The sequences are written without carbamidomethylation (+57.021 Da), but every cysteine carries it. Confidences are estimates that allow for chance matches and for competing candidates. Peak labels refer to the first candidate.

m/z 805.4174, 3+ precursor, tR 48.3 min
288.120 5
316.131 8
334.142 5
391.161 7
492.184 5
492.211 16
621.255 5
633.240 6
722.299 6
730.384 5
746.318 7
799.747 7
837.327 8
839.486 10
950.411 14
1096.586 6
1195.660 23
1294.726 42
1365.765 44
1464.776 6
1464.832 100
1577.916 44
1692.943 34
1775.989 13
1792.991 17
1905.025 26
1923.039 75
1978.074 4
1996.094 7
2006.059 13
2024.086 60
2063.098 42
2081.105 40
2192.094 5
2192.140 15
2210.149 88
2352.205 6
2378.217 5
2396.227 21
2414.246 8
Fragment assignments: y2 +EW = 334.142 | y3 +G = 391.161 | y4 +T = 492.211 | y5 +E = 621.255 | y6 +T = 722.299 | y7 +D = 837.327 | y8 +L = 950.411 | b7 = 839.486 | b10 +GEA = 1096.586 | b11 +V = 1195.660 | b12 +V = 1294.726 | b13 +A = 1365.765 | b14 +V = 1464.832 | b15 +L = 1577.916 | b16 +D = 1692.943 | b18 +TE = 1923.039 | b19 +T = 2024.086 | b20 +G = 2081.105 | b21 +E = 2210.149 | y2-H2O = 316.131 | b17-H2O = 1775.989 | b18-H2O = 1905.025 | b19-H2O = 2006.059 | b20-H2O = 2063.098 | b21-H2O = 2192.140 | a19 = 1996.094 | p-NH3³⁺ = 799.747 | p = 2414.246 | int. ETG = 288.120
Interpretation: NRARLIDGEAVVAVLDTETGEW, probability 0.99
Formula: C104H168N30O36; Explained intensity: 90%; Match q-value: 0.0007; Precursor neutral mass: 2413.230 Da

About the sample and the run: Sample species: Arabidopsis thaliana. Protease used: chymotrypsin.